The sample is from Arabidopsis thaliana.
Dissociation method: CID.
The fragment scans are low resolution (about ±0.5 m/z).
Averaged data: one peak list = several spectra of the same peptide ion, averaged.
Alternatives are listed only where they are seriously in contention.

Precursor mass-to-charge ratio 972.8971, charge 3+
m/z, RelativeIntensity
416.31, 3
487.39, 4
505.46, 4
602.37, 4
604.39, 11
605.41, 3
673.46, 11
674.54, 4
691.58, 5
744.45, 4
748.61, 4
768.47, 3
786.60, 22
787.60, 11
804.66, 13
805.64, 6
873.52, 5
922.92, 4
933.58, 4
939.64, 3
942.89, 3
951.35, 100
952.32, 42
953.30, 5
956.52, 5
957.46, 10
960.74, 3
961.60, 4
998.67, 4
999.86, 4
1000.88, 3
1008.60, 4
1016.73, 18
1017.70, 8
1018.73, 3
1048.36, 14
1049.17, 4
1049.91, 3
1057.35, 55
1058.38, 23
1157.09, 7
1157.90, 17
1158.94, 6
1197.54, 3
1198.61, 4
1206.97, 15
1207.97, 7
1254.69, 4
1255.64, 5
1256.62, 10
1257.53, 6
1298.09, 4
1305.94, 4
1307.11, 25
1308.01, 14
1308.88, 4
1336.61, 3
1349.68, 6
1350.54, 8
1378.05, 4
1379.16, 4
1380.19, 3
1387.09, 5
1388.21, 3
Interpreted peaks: y4 (416.31) | y5 +W (602.37) | y6 +A (673.46) | y7 +A (744.45) | y8 +E (873.52) | y9 +K[iTRAQ8plex] (1305.94) | y16++ (951.35) | y17++ +N[Deamidated] (1008.60) | y18++ +P (1057.35) | y21++ +VSI (1206.97) | y22++ +V (1256.62) | b2 +[iTRAQ8plex]-TV (505.46) | b3 +V (604.39) | b4 +S (691.58) | b5 +I (804.66) | b7 +PN[Deamidated] (1016.73) | y18-H2O++ (1048.36) | b2-H2O (487.39) | b7-H2O (998.67) | b5-H2O or y12-NH3++ (786.60) | b3 iso1 (605.41) | y6 iso1 (674.54) | b5 iso1 (805.64) | b7 iso1 (1017.70)
Match: [iTRAQ8plex]-TVVSIPN[Deamidated]GPSALAVK[iTRAQ8plex]EAAWGLAR
Chance of being right: 99%
Mods: an iTRAQ 8-plex tag on the N-terminus, deamidation on N7 and an iTRAQ 8-plex tag on K15
Molecular formula: C118[13C]14H218N34[15N]2O37
Intensity explained: 54%
Stretches of unproven order: G8-V14, G20-R23